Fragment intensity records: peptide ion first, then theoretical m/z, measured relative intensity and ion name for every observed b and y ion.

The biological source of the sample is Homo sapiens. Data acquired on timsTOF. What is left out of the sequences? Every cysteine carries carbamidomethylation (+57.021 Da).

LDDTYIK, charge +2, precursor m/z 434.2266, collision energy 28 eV
260.1969|454 y2;
344.1452|558 b3;
423.2602|195 y3;
445.1929|346 b4;
524.3079|454 y4;
608.2562|294 b5;
639.3348|661 y5;
754.3618|999 y6

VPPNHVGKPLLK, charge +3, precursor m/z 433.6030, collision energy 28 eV
260.1969|999 y2;
446.2924|774 y8(2+);
470.3337|580 y4;
503.3138|956 y9(2+);
545.2831|806 b5;
551.8402|719 y10(2+);
655.4501|494 y6;
754.5186|988 y7;
891.5775|838 y8

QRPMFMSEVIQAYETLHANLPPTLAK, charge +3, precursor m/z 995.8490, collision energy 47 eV
218.1499|673 y2;
285.1670|945 b2;
504.2255|999 b8(2+);
626.3872|673 y6;
638.3746|619 y12(2+);
660.3286|565 b5;
924.5513|152 y9;
1061.6102|434 y10;
1106.5122|109 b9

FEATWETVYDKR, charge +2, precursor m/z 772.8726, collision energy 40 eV
277.1183|314 b2;
303.2139|465 y2;
348.1554|616 b3;
418.2408|440 y3;
449.2031|440 b4;
581.3042|741 y4;
635.2824|320 b5;
781.4203|748 y6;
910.4629|358 y7;
1096.5422|999 y8;
1197.5898|276 y9;
1268.6270|119 y10;
1370.6263|57 b11

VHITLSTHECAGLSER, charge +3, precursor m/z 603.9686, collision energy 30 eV
237.1346|744 b2;
350.2187|547 b3;
391.1936|175 y3;
445.2481|340 b8(2+);
451.2664|542 b4;
509.7694|505 b9(2+);
529.7378|691 y9(2+);
561.2991|367 y5;
564.3504|271 b5;
580.2617|372 y10(2+);
589.7848|361 b10(2+);
623.7776|547 y11(2+);
632.3362|260 y6;
680.3197|537 y12(2+);
730.8436|957 y13(2+);
787.3856|999 y14(2+);
792.3669|319 y7;
855.9150|271 y15(2+);
921.4095|462 y8;
1058.4684|303 y9;
1159.5160|197 y10;
1246.5481|266 y11

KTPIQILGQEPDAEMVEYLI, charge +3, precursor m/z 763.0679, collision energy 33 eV
537.2919|288 y4;
554.8217|719 b10(2+);
681.4294|567 b6;
696.3801|449 b13(2+);
760.9014|508 b14(2+);
794.5134|466 b7;
826.4216|948 b15(2+);
851.5349|466 b8;
875.9558|483 b16(2+);
940.4771|559 b17(2+);
979.5935|999 b9;
1022.0088|686 b18(2+);
1078.5508|906 b19(2+);
1179.5602|559 y10;
1520.7955|390 b14

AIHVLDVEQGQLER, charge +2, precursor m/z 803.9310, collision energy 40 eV
304.1616|593 y2;
322.1874|999 b3;
417.2456|586 y3;
421.2558|676 b4;
534.3398|939 b5;
545.3042|526 y4;
602.3256|683 y5;
649.3668|541 b6;
730.3842|421 y6;
748.4352|330 b7;
859.4268|646 y7;
877.4778|451 b8;
958.4952|503 y8;
1005.5364|436 b9;
1073.5222|398 y9;
1186.6062|210 y10;
1190.6165|496 b11;
1285.6747|458 y11;
1422.7335|330 y12